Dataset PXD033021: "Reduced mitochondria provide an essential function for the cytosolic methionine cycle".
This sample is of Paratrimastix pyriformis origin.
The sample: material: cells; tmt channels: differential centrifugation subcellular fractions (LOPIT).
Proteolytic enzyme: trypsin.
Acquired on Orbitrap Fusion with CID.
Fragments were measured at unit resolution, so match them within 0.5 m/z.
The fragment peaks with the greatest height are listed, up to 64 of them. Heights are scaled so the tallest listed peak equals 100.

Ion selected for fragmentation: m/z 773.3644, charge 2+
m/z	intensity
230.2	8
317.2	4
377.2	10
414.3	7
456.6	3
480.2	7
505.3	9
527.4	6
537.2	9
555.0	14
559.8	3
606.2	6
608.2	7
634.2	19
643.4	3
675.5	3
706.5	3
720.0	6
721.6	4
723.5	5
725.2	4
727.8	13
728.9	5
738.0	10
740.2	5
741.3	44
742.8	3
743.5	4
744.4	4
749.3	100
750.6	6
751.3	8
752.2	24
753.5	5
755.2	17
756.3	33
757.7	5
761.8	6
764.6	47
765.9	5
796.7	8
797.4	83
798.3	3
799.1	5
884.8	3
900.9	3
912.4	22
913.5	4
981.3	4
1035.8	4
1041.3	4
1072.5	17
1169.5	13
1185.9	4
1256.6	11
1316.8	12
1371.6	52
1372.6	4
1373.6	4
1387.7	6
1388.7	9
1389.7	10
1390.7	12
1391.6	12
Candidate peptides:
  [TMT6plex]-FQEDYC[Carbamidomethyl]LADR - very high, 99%
Molecular formula: C64[13C]4H101N16[15N]O22S
Theoretical neutral mass: 1544.7132 Da
Precursor mass error: +0.7 ppm
Explained intensity: 50%
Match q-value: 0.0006
Precursor neutral mass: 1544.714 Da
Fragment ions:
b1: 377.2
b2: 505.3
a3: 606.2
b3 or y5: 634.2
b4: 749.3
precursor-18^2: 764.6
y6: 797.4
y6 iso1: 798.3
b5 or y7: 912.4
y8: 1041.3
b6: 1072.5
y9: 1169.5
b8: 1256.6
b9: 1371.6
b9 iso1: 1372.6